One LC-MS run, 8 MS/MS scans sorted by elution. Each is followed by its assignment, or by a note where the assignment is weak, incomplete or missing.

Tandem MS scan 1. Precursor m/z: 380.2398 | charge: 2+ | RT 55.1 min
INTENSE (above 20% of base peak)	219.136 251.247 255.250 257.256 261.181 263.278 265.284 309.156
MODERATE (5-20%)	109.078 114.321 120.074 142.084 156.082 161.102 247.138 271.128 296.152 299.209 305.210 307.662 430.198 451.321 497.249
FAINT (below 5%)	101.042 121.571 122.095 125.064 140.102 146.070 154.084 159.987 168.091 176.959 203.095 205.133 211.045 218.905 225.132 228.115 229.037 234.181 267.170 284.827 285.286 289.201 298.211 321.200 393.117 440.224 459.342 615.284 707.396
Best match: unknown

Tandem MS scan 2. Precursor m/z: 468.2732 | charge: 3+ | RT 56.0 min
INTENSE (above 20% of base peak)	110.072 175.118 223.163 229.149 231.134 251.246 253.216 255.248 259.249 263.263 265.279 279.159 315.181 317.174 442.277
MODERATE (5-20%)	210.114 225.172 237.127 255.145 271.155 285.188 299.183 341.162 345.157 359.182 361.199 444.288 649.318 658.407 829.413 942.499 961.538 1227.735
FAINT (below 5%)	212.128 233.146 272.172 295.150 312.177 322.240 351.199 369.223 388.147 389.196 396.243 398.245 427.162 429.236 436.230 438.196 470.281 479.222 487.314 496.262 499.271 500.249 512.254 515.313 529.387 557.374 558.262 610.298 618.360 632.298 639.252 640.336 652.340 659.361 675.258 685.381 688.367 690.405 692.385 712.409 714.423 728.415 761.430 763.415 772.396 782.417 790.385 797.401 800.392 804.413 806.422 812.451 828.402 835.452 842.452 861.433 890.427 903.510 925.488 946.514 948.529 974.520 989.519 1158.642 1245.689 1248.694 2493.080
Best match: (+304.21)-RLGNTDGLPR (90%)
Formula: C53[13C]7H104N18[15N]2O18 | Cleavages seen: 7 of 9
Peak annotations: 175.118 [y1] | 255.145 [y2-NH3] | 272.172 [y2] | 279.159 [y5(2+)] | 442.277 [y4] | 557.374 [b2-NH3] | 640.336 [y6-H2O] | 772.396 [y7] | 829.413 [y8] | 942.499 [y9] | 961.538 [b6]

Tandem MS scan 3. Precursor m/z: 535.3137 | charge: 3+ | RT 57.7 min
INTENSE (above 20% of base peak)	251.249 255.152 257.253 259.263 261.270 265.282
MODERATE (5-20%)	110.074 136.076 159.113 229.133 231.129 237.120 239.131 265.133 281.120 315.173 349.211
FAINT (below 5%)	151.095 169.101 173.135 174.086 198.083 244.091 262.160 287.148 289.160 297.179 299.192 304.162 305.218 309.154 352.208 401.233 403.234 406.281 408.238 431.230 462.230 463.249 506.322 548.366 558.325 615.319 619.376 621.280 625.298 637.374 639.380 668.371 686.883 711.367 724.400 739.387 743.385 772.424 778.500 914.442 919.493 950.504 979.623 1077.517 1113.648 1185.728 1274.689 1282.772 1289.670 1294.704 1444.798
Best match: (+304.21)-EK(+304.21)IYSAER (40%)
Peak annotations: 136.076 [Y immonium] | 304.162 [y2] | 462.230 [y4] | 625.298 [y5] | 1282.772 [b6-H2O]

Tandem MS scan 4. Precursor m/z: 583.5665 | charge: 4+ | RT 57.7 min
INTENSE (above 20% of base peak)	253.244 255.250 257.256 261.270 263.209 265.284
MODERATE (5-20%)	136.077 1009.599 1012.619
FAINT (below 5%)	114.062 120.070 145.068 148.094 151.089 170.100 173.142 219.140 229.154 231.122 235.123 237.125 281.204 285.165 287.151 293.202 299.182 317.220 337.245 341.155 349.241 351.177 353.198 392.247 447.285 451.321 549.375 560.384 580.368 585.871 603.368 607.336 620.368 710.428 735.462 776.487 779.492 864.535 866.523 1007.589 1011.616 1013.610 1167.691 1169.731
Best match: no reliable match

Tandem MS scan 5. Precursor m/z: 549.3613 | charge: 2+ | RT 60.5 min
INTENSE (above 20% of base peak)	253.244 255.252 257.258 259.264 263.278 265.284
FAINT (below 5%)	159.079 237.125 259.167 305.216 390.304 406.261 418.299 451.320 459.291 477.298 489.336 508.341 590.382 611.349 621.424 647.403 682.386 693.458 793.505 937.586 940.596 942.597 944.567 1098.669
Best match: no peptide assigned

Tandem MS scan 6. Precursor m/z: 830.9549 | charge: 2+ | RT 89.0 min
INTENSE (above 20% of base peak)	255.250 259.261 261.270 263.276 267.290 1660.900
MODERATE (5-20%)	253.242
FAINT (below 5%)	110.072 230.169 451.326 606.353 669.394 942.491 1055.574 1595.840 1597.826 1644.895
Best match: none found

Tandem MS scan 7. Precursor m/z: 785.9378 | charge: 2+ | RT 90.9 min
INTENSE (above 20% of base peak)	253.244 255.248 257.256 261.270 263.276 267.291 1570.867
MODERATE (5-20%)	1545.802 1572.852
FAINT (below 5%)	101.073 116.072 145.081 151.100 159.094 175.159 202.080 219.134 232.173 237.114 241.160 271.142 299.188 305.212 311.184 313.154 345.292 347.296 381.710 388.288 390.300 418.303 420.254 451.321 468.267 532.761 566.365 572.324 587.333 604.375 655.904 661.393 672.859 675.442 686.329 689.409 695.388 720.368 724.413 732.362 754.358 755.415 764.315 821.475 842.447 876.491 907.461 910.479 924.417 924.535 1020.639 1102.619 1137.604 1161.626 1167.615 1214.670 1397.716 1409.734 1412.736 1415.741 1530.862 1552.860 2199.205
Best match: (+304.21)-IWGGSAEDK(+304.21) (25%)
Peak annotations: 159.094 [W immonium] | 305.212 [cleaved tag] | 390.300 [a1] | 418.303 [b1] | 451.321 [y1] | 604.375 [b2] | 661.393 [b3] | 695.388 [y3] | 876.491 [b6] | 910.479 [y6] | 1570.867 [precursor]

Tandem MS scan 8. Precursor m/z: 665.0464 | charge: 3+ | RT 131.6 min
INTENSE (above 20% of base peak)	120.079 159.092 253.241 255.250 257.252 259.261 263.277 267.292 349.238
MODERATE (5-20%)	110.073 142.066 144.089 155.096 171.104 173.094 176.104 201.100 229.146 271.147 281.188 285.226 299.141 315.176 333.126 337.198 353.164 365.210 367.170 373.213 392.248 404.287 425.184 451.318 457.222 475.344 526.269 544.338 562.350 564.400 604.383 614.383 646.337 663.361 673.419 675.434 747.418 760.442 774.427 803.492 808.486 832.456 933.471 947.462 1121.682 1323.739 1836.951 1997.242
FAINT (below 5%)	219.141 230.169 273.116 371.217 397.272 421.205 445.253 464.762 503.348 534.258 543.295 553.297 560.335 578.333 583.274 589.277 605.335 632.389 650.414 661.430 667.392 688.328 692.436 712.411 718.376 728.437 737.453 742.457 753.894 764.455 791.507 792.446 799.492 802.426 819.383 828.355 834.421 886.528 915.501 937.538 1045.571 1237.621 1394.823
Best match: (+304.21)-VASLQTAADAFYK(+304.21) (75%)
Peak annotations: 120.079 [F immonium] | 451.318 [y1] | 544.338 [b3-H2O] | 562.350 [b3] | 614.383 [y2] | 675.434 [b4] | 803.492 [b5] | 886.528 [b6-H2O]

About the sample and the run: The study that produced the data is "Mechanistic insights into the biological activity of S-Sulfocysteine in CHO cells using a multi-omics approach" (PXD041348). The sample under study is from Cricetulus griseus. The sample: run type: fraction series; strain: CHO-K1 GS; material: cells; extract: tryptic peptides, high pH reversed-phase fraction; fraction: fraction 3. Digest: trypsin. The spectra were recorded on timsTOF Pro.